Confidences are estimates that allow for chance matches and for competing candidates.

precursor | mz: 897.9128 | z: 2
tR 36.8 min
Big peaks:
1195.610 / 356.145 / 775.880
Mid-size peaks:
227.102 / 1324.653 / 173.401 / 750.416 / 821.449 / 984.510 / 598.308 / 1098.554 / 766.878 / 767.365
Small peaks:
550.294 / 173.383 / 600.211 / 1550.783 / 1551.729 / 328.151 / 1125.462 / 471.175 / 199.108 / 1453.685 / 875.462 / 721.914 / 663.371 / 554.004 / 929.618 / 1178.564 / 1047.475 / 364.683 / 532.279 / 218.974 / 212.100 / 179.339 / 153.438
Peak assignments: 550.294 is y4; 663.371 is y5 +I; 750.416 is y6 +S; 821.449 is y7 +A; 984.510 is y8 +Y; 1098.554 is y9 +N; 1195.610 is y10 +P; 598.308 is y10++; 1324.653 is y11 +E; 1453.685 is y12 +E; 775.880 is y13++ +P; 471.175 is b4; 600.211 is b5 +E; 532.279 is y4-H2O; 1178.564 is y10-NH3; 766.878 is y13-H2O++; 767.365 is y13-NH3++; 199.108 is int. EP-CO; 227.102 is int. EP; 356.145 is int. EPE
Possible sequences: {"DEPEEPNYASIEVFR": "near certain"}
Monoisotopic mass: 1793.8108 Da; Mass error: +0.1 ppm; Matched intensity: 83%; Cleavages seen: 10 of 14; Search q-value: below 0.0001; Peptide ends: one end was not made by the enzyme; Order not shown by the fragments: D1-E2, E12-R15

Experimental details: Sample origin: Ferrimicrobium acidiphilum DSM 19497. The sample: run type: fraction series; strain: DSM 19497; material: cells; fraction: basic reverse phase fraction 06. Proteolysis was carried out with trypsin. Mass spectrometer: Orbitrap Fusion. Fragmentation method: HCD.